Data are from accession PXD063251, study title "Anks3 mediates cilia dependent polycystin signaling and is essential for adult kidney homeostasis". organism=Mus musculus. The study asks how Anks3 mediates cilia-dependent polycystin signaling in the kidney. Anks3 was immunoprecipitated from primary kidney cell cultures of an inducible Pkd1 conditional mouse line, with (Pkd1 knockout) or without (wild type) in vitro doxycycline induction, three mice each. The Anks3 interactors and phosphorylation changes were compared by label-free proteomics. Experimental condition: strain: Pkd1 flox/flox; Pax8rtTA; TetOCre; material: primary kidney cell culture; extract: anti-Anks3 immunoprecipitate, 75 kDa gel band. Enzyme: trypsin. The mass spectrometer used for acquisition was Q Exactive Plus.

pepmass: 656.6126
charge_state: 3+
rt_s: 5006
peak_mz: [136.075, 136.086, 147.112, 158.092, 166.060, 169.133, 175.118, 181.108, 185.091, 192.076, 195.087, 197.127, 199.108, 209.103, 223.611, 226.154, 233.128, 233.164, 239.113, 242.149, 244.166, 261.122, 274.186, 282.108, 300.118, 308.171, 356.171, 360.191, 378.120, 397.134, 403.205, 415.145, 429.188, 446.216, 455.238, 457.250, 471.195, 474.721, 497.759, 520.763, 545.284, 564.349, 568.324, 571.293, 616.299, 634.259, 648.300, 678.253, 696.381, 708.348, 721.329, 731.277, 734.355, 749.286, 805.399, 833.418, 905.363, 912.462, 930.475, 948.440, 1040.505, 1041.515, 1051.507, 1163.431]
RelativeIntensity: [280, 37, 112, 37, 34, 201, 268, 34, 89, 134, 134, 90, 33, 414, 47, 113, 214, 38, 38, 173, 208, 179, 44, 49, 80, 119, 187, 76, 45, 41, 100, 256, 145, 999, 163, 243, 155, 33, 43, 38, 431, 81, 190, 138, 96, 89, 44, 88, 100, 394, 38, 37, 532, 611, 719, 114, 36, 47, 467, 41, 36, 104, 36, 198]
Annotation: immonium Y = 136.075 | y1-NH3 = 158.092 | internal VP-CO = 169.133 | y1 = 175.118 | a2 = 181.108 | internal PS = 185.091 | internal VP = 197.127 | b2 = 209.103 | y3++ = 223.611 | internal PY-CO = 233.128 | internal PY = 261.122 | internal DPS-H2O = 282.108 | internal DPS = 300.118 | b3 = 356.171 | internal PYV = 360.191 | y6++ = 403.205 | internal DPSD = 415.145 | y3-NH3 = 429.188 | y3 = 446.216 | b4 = 471.195 | y4 = 545.284 | b5 = 634.259 | y5 = 708.348 | b6-H2O = 731.277 | b6 = 749.286 | y6 = 805.399 | b10 = 1163.431
Best match: AHFDYDPSDDPYVPC(pam)R
P(correct): 0.75
Lower-ranked matches: another sequence or form, 0.25
Precursor neutral mass: 1966.816 Da